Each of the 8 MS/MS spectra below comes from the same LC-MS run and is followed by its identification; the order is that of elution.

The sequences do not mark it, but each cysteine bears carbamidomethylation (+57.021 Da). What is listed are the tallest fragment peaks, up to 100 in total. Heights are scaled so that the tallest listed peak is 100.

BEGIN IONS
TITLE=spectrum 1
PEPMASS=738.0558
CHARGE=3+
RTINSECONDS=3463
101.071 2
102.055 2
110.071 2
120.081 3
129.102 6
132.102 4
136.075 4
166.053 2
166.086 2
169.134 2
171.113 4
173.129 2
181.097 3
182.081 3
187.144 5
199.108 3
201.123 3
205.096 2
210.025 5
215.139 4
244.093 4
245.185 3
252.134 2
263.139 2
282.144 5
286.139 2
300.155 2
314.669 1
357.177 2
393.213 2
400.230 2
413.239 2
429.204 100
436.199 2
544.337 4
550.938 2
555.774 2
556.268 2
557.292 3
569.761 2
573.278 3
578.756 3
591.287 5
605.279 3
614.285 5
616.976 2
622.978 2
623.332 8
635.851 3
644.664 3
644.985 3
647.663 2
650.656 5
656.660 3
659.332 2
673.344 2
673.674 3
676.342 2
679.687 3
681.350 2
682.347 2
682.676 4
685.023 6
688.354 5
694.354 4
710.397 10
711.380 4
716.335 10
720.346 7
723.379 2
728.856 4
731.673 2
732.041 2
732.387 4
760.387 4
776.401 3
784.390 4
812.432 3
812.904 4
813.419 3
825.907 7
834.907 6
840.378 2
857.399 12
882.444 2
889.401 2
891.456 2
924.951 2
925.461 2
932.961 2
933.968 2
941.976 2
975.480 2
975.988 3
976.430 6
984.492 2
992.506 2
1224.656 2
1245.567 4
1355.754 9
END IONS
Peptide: RRWEGGDPGVSNQKTPTTIL 90%
Formula: C95H154N30O31
Matched intensity: 51%
Bond coverage: 9 of 19
Residues whose order the peaks leave open: R1-E4, G5-D7, P8-V10, S11-Q13, P16-T17
Assigned peaks: 101.07 is immonium Q | 102.06 is immonium E | 132.10 is y(1) | 171.11 is internal TP-CO | 181.10 is internal TP-H2O | 187.14 is internal TI-CO | 199.11 is internal TP | 215.14 is internal TI | 244.09 is internal EGG | 245.19 is y(2) | 282.14 is internal TPT-H2O | 300.16 is internal TPT | 314.67 is b(4)++ | 413.24 is internal PTTI | 429.20 is b(7)++ | 544.34 is y(5) | 555.77 is b(10)++ | 720.35 is b(13)++ | 732.04 is precursor-H2O+++ | 732.39 is precursor-NH3+++ | 784.39 is b(14)++ | 825.91 is b(15)-H2O++ | 834.91 is b(15)++ | 840.38 is b(7)-NH3 | 857.40 is b(7) | 924.95 is b(17)-H2O++ | 925.46 is b(17)-NH3++ | 933.97 is b(17)++ | 941.98 is y(18)-NH3++ | 975.48 is b(18)-H2O++ | 975.99 is b(18)-NH3++ | 984.49 is b(18)++ | 1355.75 is y(13)

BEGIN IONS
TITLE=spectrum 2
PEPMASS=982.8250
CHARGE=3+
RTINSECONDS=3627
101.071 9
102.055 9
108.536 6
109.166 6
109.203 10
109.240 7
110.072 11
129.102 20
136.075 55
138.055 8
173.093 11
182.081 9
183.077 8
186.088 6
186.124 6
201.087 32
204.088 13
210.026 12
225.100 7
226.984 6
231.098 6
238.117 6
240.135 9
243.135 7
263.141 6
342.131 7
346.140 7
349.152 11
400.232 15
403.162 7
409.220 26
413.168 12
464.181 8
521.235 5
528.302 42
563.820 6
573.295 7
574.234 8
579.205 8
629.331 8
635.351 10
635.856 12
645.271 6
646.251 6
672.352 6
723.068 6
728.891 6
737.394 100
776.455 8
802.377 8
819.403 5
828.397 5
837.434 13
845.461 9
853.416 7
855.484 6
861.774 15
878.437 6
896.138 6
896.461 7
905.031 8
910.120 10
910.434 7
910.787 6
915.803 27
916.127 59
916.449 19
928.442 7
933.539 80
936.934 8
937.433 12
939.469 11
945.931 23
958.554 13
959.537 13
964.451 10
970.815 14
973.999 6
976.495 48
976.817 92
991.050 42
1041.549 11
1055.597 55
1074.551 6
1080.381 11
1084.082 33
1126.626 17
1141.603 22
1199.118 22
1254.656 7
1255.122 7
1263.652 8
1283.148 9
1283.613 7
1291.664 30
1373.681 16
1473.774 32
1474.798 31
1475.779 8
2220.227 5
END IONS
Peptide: EAYGQDDWN[Deamidated]GTRPSLKAPPARPVKGAY as its M+1 isotope 90%
Formula: C131H197N37O41
Matched intensity: 50%
Bond coverage: 14 of 26
Residues whose order the peaks leave open: G4-Q5, T11-R12, P13-K16, P19-A26
Assigned peaks: 101.07 is immonium Q | 102.06 is a(1) | 136.08 is immonium Y | 173.09 is a(2) | 182.08 is y(1) | 183.08 is b(2)-H2O | 186.09 is internal GQ | 186.12 is internal KG | 201.09 is b(2) | 346.14 is b(3)-H2O | 349.15 is internal YGQ | 403.16 is b(4)-H2O | 528.30 is y(10)++ | 563.82 is y(11)++ | 646.25 is b(6)-H2O | 776.46 is y(15)++ | 905.03 is y(17)++ | 933.54 is y(18)++ | 936.93 is b(17)-H2O++ | 937.43 is b(17)-NH3++ | 939.47 is y(26)+++ | 945.93 is b(17)++ | 958.55 is y(9) | 976.50 is precursor-H2O+++ | 976.82 is precursor-NH3+++ | 991.05 is y(19)++ | 1055.60 is y(10) | 1080.38 is b(9) | 1084.08 is y(20)++ | 1126.63 is y(11) | 1141.60 is y(21)++ | 1199.12 is y(22)++ | 1283.15 is y(24)-NH3++ | 1291.66 is y(24)++ | 1373.68 is b(26)-H2O++

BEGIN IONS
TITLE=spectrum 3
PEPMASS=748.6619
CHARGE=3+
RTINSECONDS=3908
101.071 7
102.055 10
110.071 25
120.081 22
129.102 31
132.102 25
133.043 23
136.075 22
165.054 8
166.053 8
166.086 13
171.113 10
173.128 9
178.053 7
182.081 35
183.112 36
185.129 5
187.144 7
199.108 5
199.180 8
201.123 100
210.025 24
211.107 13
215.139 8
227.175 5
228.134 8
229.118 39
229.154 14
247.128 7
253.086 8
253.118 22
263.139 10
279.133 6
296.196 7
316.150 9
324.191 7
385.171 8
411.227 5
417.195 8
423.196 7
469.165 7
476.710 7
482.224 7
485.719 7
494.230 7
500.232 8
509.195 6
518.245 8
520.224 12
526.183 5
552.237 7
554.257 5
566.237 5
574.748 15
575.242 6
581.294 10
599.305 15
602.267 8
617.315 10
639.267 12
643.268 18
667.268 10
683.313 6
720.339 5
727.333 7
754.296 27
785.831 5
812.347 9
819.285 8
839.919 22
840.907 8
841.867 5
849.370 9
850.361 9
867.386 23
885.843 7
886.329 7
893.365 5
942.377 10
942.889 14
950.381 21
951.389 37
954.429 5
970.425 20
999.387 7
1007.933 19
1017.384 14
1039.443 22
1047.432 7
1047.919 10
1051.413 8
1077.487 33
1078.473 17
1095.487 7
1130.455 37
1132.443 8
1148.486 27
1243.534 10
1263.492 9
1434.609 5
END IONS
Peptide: EVISDEHGIDPTGSYHGDSDL as its M+1 isotope 99%
Formula: C94H139N25O39
Matched intensity: 44%
Bond coverage: 13 of 20
Residues whose order the peaks leave open: E1-V2, S4-D5, H7-G8, S14-Y15, H16-S19
Assigned peaks: 102.06 is a(1) | 110.07 is immonium H | 132.10 is y(1) | 136.08 is immonium Y | 171.11 is internal GI | 199.11 is internal PT | 201.12 is a(2) | 211.11 is b(2)-H2O | 229.12 is b(2) | 247.13 is y(2) | 316.15 is y(3)-H2O | 324.19 is b(3)-H2O | 411.23 is b(4)-H2O | 423.20 is internal HGID | 469.17 is internal SDEH | 574.75 is y(11)++ | 643.27 is y(6) | 785.83 is y(15)++ | 849.37 is b(8)-H2O | 850.36 is y(16)++ | 867.39 is b(8) | 893.37 is y(8) | 942.38 is y(18)-H2O++ | 950.38 is y(9) | 951.39 is y(18)++ | 1007.93 is y(19)++ | 1047.43 is b(20)-H2O++ | 1051.41 is y(10) | 1077.49 is b(10)-H2O | 1095.49 is b(10) | 1130.46 is y(11)-H2O | 1148.49 is y(11) | 1263.49 is y(12)

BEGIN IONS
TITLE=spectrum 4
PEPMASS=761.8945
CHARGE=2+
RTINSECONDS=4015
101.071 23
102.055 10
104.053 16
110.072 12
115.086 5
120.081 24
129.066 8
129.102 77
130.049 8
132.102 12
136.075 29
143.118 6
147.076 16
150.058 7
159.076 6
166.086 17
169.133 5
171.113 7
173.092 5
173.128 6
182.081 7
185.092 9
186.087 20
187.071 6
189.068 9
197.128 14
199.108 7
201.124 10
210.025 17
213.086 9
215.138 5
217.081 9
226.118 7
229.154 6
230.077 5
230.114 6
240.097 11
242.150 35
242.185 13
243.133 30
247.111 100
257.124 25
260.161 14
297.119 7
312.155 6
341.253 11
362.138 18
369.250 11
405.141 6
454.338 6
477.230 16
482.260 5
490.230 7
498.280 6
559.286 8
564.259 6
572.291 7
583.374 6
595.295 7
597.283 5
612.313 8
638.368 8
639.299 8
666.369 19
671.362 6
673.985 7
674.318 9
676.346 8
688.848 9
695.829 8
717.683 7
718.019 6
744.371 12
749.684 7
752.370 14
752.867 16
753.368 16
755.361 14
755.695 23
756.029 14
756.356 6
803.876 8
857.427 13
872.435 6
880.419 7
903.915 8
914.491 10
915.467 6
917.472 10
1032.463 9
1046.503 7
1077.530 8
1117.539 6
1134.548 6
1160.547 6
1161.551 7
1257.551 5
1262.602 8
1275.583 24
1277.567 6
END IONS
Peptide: IKVIESEDYGQQL as its M+1 isotope 90%
Formula: C67H108N16O24
Matched intensity: 22%
Bond coverage: 9 of 12
Residues whose order the peaks leave open: I1-K2, S6-D8
Assigned peaks: 101.07 is immonium Q | 102.06 is immonium E | 132.10 is y(1) | 136.08 is immonium Y | 242.15 is y(2)-H2O | 242.19 is b(2) | 243.13 is y(2)-NH3 | 260.16 is y(2) | 341.25 is b(3) | 454.34 is b(4) | 583.37 is b(5) | 752.87 is precursor-NH3++ | 753.37 is precursor-NH3++ M+1 | 914.49 is b(8) | 1077.53 is b(9) | 1117.54 is b(10)-NH3 | 1134.55 is b(10) | 1262.60 is b(11)

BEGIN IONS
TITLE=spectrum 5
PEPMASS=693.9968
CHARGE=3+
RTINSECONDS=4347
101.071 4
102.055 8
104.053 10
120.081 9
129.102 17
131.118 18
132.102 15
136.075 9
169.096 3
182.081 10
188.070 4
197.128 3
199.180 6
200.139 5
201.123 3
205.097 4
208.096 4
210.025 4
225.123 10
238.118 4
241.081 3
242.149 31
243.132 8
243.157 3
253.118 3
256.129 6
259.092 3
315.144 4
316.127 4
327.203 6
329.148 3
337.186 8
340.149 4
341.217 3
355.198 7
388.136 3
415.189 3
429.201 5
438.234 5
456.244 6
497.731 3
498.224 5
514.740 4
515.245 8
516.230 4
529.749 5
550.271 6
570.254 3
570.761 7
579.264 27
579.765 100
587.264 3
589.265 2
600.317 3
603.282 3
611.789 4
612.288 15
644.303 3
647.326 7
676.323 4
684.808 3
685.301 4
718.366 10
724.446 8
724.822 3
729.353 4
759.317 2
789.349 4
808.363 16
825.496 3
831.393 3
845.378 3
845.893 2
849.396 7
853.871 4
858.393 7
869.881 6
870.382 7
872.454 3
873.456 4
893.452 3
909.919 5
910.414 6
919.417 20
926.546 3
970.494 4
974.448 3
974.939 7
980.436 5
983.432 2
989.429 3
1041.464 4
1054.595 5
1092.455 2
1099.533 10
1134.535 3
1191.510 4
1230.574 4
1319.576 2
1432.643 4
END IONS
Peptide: LQVSRQEEEMMAKEEEL as its M+1 isotope 99%
Formula: C85H143N23O33S2
Matched intensity: 31%
Bond coverage: 9 of 16
Residues whose order the peaks leave open: L1-Q2, S4-E8, K13-E15
Assigned peaks: 101.07 is immonium Q | 102.06 is immonium E | 104.05 is immonium M | 132.10 is y(1) | 225.12 is b(2)-NH3 | 242.15 is b(2) | 243.13 is y(2)-H2O | 341.22 is b(3) | 388.14 is internal EEE | 516.23 is internal KEEE | 550.27 is b(9)++ | 647.33 is y(5) | 718.37 is y(6) | 831.39 is y(7)-H2O | 849.40 is y(7) | 869.88 is y(14)++ | 870.38 is y(14)++ M+1 | 909.92 is b(15)++ | 910.41 is y(15)-H2O++ | 919.42 is y(15)++ | 970.49 is b(8) | 974.45 is b(16)++ | 974.94 is y(16)-NH3++ | 980.44 is y(8) | 1092.46 is y(9)-NH3 | 1099.53 is b(9) | 1230.57 is b(10) | 1432.64 is b(12)

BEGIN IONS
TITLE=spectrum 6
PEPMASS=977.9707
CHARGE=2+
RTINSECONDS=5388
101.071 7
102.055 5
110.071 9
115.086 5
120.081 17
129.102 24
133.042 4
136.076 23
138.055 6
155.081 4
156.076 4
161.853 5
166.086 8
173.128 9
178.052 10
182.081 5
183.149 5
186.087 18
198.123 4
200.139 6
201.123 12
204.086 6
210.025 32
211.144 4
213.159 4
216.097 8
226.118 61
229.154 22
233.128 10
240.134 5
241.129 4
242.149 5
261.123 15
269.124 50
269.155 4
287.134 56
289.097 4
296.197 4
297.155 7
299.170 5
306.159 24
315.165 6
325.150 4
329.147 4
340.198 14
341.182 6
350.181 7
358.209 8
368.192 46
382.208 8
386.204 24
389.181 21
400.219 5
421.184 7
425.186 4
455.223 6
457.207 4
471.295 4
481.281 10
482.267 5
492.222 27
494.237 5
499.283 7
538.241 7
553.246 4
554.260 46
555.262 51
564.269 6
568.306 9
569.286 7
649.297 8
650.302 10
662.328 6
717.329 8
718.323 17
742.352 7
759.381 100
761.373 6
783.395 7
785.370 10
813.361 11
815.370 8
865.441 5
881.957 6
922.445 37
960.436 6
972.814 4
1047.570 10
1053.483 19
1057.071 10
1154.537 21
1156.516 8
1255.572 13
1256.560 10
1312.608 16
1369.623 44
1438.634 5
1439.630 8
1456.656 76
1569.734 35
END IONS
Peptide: ANTVLSGGTTMYPGIADRM 99%
Formula: C82H135N23O28S2
Matched intensity: 57%
Bond coverage: 15 of 18
Residues whose order the peaks leave open: A1-N2, G14-I15, R18-M19
Assigned peaks: 136.08 is immonium Y | 155.08 is internal PG | 173.13 is internal TV-CO | 186.09 is b(2) | 201.12 is internal TV | 213.16 is internal VL | 216.10 is internal NT | 233.13 is internal YP-CO | 242.15 is internal GIA | 261.12 is internal YP | 269.12 is b(3)-H2O | 287.13 is b(3) | 297.16 is internal NTV-H2O | 306.16 is y(2) | 315.17 is internal NTV | 358.21 is a(4) | 368.19 is b(4)-H2O | 386.20 is b(4) | 421.18 is y(3) | 471.30 is a(5) | 481.28 is b(5)-H2O | 482.27 is b(5)-NH3 | 492.22 is y(4) | 499.28 is b(5) | 568.31 is b(6)-H2O | 569.29 is b(6)-NH3 | 662.33 is y(6) | 742.35 is y(7)-NH3 | 759.38 is y(7) | 783.40 is b(9)-H2O | 785.37 is y(15)++ | 922.45 is y(8) | 1053.48 is y(9) | 1154.54 is y(10) | 1255.57 is y(11) | 1312.61 is y(12) | 1369.62 is y(13) | 1438.63 is y(14)-H2O | 1439.63 is y(14)-NH3 | 1456.66 is y(14) | 1569.73 is y(15)

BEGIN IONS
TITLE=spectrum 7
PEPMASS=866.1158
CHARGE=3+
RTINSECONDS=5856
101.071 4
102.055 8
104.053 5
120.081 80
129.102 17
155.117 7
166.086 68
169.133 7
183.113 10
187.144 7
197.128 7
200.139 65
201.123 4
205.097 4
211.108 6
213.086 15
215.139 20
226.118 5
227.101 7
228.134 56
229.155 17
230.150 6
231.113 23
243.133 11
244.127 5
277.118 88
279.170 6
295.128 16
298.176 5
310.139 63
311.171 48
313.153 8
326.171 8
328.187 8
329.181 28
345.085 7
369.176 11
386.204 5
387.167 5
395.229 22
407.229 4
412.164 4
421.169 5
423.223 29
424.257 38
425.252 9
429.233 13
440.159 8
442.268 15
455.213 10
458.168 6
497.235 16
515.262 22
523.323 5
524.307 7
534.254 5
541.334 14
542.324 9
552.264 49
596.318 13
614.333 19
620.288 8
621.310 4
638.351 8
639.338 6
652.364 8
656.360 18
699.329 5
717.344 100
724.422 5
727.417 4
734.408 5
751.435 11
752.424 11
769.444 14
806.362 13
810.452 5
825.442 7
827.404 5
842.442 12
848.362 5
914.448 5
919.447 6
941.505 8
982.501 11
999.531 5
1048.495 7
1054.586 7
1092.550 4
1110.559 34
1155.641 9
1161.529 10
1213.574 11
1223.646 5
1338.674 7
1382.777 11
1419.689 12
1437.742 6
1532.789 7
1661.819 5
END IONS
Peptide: NLTLVDLPGMTKVPVGDQPPDIEF as its M+1 isotope 90%
Formula: C117H187N27O37S
Matched intensity: 72%
Bond coverage: 11 of 23
Residues whose order the peaks leave open: N1-L2, P8-V13, P14-Q18, P20-I22
Assigned peaks: 101.07 is immonium Q | 102.06 is immonium E | 104.05 is immonium M | 120.08 is immonium F | 166.09 is y(1) | 169.13 is internal VP-CO | 187.14 is internal LT-CO | 197.13 is internal VP | 200.14 is a(2) | 211.11 is b(2)-NH3 | 213.09 is internal PD | 215.14 is internal LT | 226.12 is internal QP | 228.13 is b(2) | 230.15 is internal TK | 243.13 is internal IE | 277.12 is y(2)-H2O | 295.13 is y(2) | 310.14 is internal PPD | 311.17 is b(3)-H2O | 326.17 is internal DLP | 328.19 is internal LVD | 329.18 is b(3) | 369.18 is internal PVGD | 387.17 is internal PGMT | 423.22 is internal PPDI | 424.26 is b(4)-H2O | 429.23 is internal TLVD | 442.27 is b(4) | 455.21 is internal PDIE | 497.24 is internal PVGDQ | 515.26 is internal PGMTK | 523.32 is b(5)-H2O | 524.31 is b(5)-NH3 | 541.33 is b(5) | 552.26 is internal PPDIE | 614.33 is internal PGMTKV | 620.29 is y(5) | 638.35 is b(6)-H2O | 639.34 is b(6)-NH3 | 656.36 is b(6) | 699.33 is y(6)-H2O | 717.34 is y(6) | 751.44 is b(7)-H2O | 752.42 is b(7)-NH3 | 769.44 is b(7) | 1213.57 is y(11) | 1382.78 is b(13)

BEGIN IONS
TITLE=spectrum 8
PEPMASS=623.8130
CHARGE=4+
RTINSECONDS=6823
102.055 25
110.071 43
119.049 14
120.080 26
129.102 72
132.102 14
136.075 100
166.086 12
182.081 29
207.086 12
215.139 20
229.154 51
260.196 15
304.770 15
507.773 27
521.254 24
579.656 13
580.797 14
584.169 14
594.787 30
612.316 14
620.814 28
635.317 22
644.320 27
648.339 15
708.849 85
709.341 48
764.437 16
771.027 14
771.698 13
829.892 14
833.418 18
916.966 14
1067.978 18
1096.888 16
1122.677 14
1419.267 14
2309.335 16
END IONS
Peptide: TREGRPSGEAFVELESEEEVKL as its M+1 isotope 90%
Formula: C106H171N29O40
Matched intensity: 31%
Bond coverage: 7 of 21
Residues whose order the peaks leave open: T1-A10, L14-E15, S16-V20
Assigned peaks: 102.06 is immonium E | 120.08 is immonium F | 132.10 is y(1) | 260.20 is y(2) | 521.25 is b(10)++ | 594.79 is b(11)++ | 635.32 is b(12)-H2O++ | 644.32 is b(12)++ | 708.85 is b(13)++ | 829.89 is b(15)++ | 833.42 is y(7)

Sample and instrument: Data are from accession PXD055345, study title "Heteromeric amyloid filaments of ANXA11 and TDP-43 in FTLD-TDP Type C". Source organism: Homo sapiens. Experimental condition: material: prefrontal cortex, sarkosyl-insoluble filament extract; clinical group: FTLD-TDP type C; extract: sarkosyl-insoluble, chymotrypsin digest; fraction: 1. Proteolysis: chymotrypsin. Fragmentation: HCD; instrument: Q Exactive Plus.